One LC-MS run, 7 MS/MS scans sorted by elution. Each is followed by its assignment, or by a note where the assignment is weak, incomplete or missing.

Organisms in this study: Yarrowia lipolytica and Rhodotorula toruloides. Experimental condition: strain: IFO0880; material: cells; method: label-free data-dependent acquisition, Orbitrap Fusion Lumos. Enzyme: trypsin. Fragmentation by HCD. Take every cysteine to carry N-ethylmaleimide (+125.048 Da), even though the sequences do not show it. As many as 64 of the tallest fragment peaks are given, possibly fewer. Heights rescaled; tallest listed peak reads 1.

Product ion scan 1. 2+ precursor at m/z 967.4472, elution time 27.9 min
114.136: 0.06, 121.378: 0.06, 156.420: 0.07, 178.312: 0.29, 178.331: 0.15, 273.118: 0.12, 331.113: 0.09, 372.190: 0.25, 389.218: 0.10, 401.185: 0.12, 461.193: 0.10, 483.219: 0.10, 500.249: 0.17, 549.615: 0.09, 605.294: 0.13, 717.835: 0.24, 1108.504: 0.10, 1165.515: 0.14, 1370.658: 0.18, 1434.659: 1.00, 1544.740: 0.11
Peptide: VSNAQPATGGAM[Oxidation]DIDGTAGGK
Probability: 90%
Peak annotations: 273.12 = internal-SNA; 372.19 = b4; 483.22 = b5-NH3; 500.25 = b5; 605.29 = y7; 717.84 = y16++; 1108.50 = y12; 1165.52 = y13; 1370.66 = y16-CH4SO; 1434.66 = y16

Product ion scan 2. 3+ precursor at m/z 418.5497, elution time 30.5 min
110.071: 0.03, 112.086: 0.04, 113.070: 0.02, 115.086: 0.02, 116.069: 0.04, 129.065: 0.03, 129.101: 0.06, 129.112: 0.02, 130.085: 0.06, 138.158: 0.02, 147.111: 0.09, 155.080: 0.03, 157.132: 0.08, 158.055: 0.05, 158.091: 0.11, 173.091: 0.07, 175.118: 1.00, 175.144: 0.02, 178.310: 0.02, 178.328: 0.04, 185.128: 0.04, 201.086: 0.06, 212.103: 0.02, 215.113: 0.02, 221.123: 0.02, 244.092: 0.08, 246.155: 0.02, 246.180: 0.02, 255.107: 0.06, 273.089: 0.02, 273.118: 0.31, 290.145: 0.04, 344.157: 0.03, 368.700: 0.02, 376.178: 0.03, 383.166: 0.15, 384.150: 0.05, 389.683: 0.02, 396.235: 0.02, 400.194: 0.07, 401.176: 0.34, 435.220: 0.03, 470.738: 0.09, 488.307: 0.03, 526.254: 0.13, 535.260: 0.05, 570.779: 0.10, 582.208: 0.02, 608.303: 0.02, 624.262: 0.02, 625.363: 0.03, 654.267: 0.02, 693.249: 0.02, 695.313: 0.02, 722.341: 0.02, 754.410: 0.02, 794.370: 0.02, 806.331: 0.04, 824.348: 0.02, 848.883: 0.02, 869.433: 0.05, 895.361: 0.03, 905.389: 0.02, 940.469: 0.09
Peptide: LAEADEHELVK
Probability: 99%
Peak annotations: 110.07 = imm H; 129.10 = y1-H2O; 130.09 = y1-NH3; 147.11 = y1; 157.13 = a2; 185.13 = b2; 246.18 = y2; 368.70 = y6-H2O++; 435.22 = y7++; 470.74 = y8++; 488.31 = y4; 526.25 = y9-H2O++; 535.26 = y9++; 570.78 = y10++; 625.36 = y5; 754.41 = y6; 869.43 = y7; 940.47 = y8

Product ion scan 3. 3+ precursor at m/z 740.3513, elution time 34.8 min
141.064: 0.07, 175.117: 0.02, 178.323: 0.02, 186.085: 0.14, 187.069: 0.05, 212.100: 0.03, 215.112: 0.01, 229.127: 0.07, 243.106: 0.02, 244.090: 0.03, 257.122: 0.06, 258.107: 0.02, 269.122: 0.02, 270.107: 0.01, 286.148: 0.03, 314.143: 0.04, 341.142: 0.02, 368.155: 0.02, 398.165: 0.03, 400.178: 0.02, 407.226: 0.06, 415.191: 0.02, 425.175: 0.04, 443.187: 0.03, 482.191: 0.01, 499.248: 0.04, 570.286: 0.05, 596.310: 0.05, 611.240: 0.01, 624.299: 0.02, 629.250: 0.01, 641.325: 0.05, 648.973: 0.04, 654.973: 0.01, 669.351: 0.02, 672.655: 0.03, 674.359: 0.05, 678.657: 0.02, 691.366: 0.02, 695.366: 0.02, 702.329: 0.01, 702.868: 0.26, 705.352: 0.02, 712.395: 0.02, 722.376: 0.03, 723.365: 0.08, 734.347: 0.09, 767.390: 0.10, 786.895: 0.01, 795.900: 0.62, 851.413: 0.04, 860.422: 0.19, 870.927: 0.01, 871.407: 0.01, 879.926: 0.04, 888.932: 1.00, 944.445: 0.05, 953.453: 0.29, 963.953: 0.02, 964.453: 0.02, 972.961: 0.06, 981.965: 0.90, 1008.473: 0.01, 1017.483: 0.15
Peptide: GGAAGEGEGEGGVSFASSGQPVRR
Probability: 90%
Peak annotations: 175.12 = y1; 186.09 = b3; 187.07 = internal-GE; 229.13 = a4; 244.09 = internal-GEG; 257.12 = b4; 258.11 = internal-AGE; 286.15 = a5; 314.14 = b5; 415.19 = a6; 425.18 = b6-H2O; 443.19 = b6; 596.31 = y11++; 611.24 = b8-H2O; 629.25 = b8; 674.36 = y13++; 678.66 = y21+++; 702.87 = y14++; 734.35 = p-H2O+++; 767.39 = y15++; 786.90 = y16-H2O++; 795.90 = y16++; 851.41 = y17-H2O++; 860.42 = y17++; 879.93 = y18-H2O++; 888.93 = y18++; 944.45 = y19-H2O++; 953.45 = y19++; 972.96 = y20-H2O++; 981.97 = y20++; 1008.47 = y21-H2O++; 1017.48 = y21++

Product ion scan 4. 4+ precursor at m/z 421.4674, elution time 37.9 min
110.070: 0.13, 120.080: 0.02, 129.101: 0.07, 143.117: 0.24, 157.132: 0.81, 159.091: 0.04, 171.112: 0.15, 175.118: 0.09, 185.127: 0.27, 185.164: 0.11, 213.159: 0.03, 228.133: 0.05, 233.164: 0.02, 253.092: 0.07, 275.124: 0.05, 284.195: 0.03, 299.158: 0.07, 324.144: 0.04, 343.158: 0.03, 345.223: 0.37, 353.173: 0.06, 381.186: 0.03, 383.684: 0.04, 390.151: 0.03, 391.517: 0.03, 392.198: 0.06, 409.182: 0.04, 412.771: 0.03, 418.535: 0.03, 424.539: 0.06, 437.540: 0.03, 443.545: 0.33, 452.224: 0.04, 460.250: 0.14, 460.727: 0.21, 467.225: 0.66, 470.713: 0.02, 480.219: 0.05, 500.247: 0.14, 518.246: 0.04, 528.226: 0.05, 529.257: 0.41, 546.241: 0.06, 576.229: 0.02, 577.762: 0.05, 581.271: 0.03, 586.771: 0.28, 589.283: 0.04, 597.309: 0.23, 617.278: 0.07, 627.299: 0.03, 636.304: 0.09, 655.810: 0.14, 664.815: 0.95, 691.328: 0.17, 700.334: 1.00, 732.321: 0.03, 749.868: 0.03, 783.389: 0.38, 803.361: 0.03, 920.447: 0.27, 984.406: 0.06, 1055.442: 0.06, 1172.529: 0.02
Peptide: ALVAGVDHHWHDGIR
Probability: 99%
Peak annotations: 110.07 = imm H; 143.12 = internal-VA-CO; 157.13 = a2; 159.09 = imm W; 171.11 = internal-VA; 175.12 = y1; 185.13 = b2; 185.16 = internal-LV-CO; 213.16 = internal-LV; 228.13 = internal-VAG; 253.09 = internal-DH; 275.12 = internal-HH; 284.20 = b3; 299.16 = y5++; 324.14 = internal-HW; 343.16 = internal-AGVD; 345.22 = y3; 353.17 = y8+++; 383.68 = y6-NH3++; 390.15 = internal-DHH; 391.52 = y9+++; 392.20 = y6++; 409.18 = internal-GVDH; 424.54 = y10+++; 443.55 = y11+++; 460.25 = y4; 460.73 = y7++; 467.23 = y12+++; 500.25 = y13+++; 529.26 = y8++; 576.23 = internal-DHHW; 577.76 = y9-H2O++; 586.77 = y9++; 597.31 = y5; 627.30 = y10-H2O++; 636.30 = y10++; 655.81 = y11-H2O++; 664.82 = y11++; 691.33 = y12-H2O++; 700.33 = y12++; 749.87 = y13++; 783.39 = y6; 920.45 = y7; 1172.53 = y9

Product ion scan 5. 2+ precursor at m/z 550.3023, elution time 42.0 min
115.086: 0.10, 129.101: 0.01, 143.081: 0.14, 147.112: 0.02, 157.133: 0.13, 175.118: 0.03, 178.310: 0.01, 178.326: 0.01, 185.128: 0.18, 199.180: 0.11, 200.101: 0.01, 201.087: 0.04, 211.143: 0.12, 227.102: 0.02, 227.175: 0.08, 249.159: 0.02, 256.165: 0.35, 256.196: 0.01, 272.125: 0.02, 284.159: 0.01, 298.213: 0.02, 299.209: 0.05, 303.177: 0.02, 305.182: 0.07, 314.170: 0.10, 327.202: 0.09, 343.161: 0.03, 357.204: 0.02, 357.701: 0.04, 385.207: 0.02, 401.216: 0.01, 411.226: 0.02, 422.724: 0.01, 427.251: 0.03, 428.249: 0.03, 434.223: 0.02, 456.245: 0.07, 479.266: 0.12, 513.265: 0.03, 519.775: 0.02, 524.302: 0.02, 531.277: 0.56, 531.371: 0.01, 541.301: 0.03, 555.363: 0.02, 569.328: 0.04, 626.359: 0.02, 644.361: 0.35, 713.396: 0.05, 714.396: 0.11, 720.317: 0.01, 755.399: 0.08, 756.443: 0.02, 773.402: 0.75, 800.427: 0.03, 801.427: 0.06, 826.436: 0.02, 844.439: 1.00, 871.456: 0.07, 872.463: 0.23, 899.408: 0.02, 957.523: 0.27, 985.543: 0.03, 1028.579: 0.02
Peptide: AALAELPEGTK
Probability: 99%
Peak annotations: 115.09 = a2; 129.10 = y1-H2O; 143.08 = b2; 147.11 = y1; 157.13 = internal-AL-CO; 185.13 = internal-AL; 201.09 = internal-AE; 211.14 = internal-LP; 227.10 = internal-PE; 256.17 = b3; 299.21 = a4; 305.18 = y3; 314.17 = y6-NH3++; 327.20 = b4; 385.21 = internal-ALAE; 411.23 = internal-AELP; 422.72 = y8++; 427.25 = internal-LAEL; 428.25 = a5; 434.22 = y4; 456.25 = b5; 479.27 = y9++; 513.27 = y5-H2O; 531.28 = y5; 541.30 = p-H2O++; 569.33 = b6; 644.36 = y6; 755.40 = y7-H2O; 773.40 = y7; 826.44 = y8-H2O; 844.44 = y8; 957.52 = y9

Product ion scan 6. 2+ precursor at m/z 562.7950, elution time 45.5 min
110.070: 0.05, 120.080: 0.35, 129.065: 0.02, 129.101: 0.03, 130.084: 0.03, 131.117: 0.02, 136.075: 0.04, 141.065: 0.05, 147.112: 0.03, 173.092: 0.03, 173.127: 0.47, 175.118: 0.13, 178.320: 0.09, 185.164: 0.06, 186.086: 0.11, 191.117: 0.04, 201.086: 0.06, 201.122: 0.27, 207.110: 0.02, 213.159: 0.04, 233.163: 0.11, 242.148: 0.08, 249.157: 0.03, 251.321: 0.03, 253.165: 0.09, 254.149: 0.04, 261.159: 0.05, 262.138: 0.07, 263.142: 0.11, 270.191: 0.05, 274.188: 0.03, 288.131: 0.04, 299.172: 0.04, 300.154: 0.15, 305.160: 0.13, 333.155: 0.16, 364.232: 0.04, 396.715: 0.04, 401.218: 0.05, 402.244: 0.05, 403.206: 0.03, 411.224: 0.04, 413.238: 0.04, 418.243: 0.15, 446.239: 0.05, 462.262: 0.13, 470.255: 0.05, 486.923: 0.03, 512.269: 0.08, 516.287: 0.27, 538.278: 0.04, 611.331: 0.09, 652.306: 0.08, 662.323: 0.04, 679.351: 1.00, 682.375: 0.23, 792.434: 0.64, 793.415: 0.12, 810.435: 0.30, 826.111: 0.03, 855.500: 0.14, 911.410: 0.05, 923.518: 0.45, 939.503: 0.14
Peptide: GGAFLYNQVR
Probability: 99%
Peak annotations: 120.08 = imm F; 129.07 = internal-GA; 136.08 = imm Y; 175.12 = y1; 186.09 = b3; 233.16 = internal-FL-CO; 261.16 = internal-FL; 274.19 = y2; 305.16 = a4; 333.16 = b4; 402.24 = y3; 418.24 = a5; 446.24 = b5; 470.26 = y7++; 516.29 = y4; 662.32 = y5-NH3; 679.35 = y5; 792.43 = y6; 939.50 = y7
Another precursor seems to contribute: TVIQAVTTYK/2 at m/z 562.32, with 147.11 = y1; 201.12 = b2; 411.22 = y3; 512.27 = y4; 682.38 = y6; 810.44 = y7; 923.52 = y8

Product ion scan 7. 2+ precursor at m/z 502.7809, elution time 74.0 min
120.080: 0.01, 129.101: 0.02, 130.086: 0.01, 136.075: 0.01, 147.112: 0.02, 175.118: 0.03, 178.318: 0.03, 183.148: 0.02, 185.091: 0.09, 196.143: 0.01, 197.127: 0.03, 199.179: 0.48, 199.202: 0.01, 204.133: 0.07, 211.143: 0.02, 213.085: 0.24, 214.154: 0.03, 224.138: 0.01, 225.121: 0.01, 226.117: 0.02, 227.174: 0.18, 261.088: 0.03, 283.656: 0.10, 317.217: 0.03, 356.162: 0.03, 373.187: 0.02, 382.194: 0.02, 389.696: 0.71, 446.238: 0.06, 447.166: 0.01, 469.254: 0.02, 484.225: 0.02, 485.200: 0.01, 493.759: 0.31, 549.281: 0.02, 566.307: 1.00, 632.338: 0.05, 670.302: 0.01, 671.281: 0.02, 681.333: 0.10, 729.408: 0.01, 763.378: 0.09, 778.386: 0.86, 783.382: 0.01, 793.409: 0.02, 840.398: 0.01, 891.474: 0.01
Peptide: ILPDPFFR
Probability: 65%
Runners-up: LLPDPFFR, probability 35%
The sequence fits with Ile and with Leu.
Peak annotations for the first candidate: 120.08 = imm F; 175.12 = y1; 183.15 = internal-LP-CO; 185.09 = internal-PD-CO; 199.18 = a2; 211.14 = internal-LP; 213.09 = internal-PD; 227.17 = b2; 283.66 = y4++; 389.70 = y6++; 446.24 = y7++; 469.25 = y3; 549.28 = y4-NH3; 566.31 = y4; 681.33 = y5; 778.39 = y6; 891.47 = y7